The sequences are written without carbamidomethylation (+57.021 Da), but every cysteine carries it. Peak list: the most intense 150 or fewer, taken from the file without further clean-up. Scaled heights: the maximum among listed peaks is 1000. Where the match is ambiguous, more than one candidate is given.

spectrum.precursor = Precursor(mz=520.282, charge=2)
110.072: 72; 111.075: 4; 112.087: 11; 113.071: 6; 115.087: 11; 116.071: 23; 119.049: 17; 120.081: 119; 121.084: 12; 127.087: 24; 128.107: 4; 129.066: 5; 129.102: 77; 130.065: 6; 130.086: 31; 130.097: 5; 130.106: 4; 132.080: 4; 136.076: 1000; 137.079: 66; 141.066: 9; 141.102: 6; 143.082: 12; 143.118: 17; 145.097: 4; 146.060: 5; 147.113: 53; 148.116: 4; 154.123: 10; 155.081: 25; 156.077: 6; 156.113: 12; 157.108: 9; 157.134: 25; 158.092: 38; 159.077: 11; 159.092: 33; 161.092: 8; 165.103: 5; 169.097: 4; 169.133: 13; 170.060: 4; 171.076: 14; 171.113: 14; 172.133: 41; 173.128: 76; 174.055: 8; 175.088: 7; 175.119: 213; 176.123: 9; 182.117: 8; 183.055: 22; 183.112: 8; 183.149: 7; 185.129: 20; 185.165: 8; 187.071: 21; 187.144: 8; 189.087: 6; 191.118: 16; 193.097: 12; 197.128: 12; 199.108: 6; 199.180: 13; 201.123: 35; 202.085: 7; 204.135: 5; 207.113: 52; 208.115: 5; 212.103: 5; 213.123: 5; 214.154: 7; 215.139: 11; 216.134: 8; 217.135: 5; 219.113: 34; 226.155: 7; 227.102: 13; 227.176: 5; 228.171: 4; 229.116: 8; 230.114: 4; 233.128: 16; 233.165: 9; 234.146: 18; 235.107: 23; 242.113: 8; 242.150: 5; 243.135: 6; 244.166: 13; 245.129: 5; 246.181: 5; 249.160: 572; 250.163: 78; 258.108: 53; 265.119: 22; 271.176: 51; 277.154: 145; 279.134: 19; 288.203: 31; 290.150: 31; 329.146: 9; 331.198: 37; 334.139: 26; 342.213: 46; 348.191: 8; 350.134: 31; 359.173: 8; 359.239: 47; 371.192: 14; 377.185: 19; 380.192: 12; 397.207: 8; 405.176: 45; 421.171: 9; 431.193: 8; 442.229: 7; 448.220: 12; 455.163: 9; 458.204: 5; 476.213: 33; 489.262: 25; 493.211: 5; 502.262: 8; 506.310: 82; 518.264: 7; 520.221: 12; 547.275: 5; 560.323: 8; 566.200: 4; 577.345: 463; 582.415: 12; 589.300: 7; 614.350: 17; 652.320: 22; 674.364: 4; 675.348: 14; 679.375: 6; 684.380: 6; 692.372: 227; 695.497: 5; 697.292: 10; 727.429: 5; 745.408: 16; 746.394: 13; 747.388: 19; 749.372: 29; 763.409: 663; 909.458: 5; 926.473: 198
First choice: LYADAFALR
Reliability: 99%
Calculated mass: 1038.5498 Da
Explained intensity: 76%
Annotated peaks:
175.119 → y1 +R
288.203 → y2 +L
359.239 → y3 +A
506.310 → y4 +F
577.345 → y5 +A
692.372 → y6 +D
763.409 → y7 +A
926.473 → y8 +Y
277.154 → b2 +LY
348.191 → b3 +A
157.108 → y1-18
158.092 → y1-17
271.176 → y2-17
342.213 → y3-17
560.323 → y5-17
674.364 → y6-18
675.348 → y6-17
249.160 → a2
157.134 → internal AL-28
159.077 → internal AD-28
185.129 → internal AL
187.071 → internal AD
191.118 → internal AF-28
207.113 → internal YA-28
219.113 → internal AF
235.107 → internal YA
258.108 → internal ADA
290.150 → internal AFA
334.139 → internal DAF
350.134 → internal YAD
405.176 → internal ADAF
421.171 → internal YADA
112.087 → imm. R-17
120.081 → imm. F
136.076 → imm. Y
121.084 → imm. F 13C
137.079 → imm. Y 13C
176.123 → y1 13C
208.115 → internal YA-28 13C
250.163 → a2 13C

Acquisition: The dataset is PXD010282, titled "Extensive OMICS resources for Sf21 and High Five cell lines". Species listed for the study: Spodoptera frugiperda and Trichoplusia ni. Experimental condition: strain: Sf21; material: cells; extract: tryptic peptides, high pH reversed-phase prefractionated; method: MaxQuant Andromeda peak list, HCD FTMS. Digestion was done with trypsin. The software merged each recognised isotope cluster into one peak at charge 1.